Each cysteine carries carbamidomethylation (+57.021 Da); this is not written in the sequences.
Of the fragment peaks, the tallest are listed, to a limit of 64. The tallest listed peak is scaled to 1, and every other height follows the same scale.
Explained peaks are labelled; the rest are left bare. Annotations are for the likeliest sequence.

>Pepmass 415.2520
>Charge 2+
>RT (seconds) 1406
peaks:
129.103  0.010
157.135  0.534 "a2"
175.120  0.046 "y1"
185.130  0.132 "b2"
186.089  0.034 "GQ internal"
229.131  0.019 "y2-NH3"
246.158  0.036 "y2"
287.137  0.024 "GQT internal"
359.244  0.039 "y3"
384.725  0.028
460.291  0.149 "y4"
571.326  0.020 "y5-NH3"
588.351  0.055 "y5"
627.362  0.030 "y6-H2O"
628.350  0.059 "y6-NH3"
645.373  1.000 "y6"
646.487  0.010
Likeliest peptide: AIGQTLAR
Conf.: confident
PTMs: none
Chemical formula: C35H64N12O11
Theoretical neutral mass: 828.4818 Da
Cleavages seen: 6 of 7
Source protein: Ribosome biogenesis protein SLX9 homolog (SLX9, Q9NSI2)
Order not shown by the fragments: A1-I2

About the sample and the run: Species of origin: Homo sapiens. Ions fragmented via HCD.